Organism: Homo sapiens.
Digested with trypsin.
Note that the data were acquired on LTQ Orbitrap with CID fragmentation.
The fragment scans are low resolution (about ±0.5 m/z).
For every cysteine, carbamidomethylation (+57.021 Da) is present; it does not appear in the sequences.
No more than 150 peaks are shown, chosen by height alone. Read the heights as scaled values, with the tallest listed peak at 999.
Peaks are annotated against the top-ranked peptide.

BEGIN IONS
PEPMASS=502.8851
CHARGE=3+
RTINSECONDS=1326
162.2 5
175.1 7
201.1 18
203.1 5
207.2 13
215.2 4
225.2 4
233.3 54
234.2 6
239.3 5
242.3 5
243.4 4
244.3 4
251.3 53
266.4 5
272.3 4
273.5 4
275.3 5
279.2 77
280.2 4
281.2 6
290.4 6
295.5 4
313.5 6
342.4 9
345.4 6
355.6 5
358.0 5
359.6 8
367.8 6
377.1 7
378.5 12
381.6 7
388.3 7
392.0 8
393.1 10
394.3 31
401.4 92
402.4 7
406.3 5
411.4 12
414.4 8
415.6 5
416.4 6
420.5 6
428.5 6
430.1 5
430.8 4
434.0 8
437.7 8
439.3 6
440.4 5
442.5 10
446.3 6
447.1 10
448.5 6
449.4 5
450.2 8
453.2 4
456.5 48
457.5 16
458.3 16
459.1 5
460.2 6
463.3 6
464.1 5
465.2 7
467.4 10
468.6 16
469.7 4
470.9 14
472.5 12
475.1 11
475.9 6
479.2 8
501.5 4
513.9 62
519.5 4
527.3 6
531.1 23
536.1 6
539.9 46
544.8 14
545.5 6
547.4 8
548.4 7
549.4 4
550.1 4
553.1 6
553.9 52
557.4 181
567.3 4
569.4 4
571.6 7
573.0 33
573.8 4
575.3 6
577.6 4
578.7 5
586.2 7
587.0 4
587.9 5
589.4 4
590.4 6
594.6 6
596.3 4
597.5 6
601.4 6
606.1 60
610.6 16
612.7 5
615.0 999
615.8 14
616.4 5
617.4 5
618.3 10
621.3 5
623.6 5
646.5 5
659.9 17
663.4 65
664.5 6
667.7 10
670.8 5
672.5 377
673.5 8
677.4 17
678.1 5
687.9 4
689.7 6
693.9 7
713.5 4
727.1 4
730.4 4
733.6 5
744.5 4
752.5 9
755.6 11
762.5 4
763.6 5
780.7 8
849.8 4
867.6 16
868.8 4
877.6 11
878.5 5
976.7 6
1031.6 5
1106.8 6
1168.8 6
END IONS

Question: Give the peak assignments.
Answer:
401.4 y3 +PER
456.5 y8^2+
513.9 y9^2+ +D
557.4 y10^2+ +S
615.0 y11^2+ +D
672.5 y12^2+ +D
279.2 b2 +YD
394.3 b3 +D
553.9 b10^2+
606.1 y11-H2O^2+
663.4 y12-H2O^2+
251.3 a2
402.4 y3 M+1

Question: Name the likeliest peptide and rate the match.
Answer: YDDSDRPSGIPER
P(correct): 99%
Not ruled out: none close

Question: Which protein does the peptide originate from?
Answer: Immunoglobulin lambda variable 3-21 (IGLV3-21, P80748), residues 67 to 79.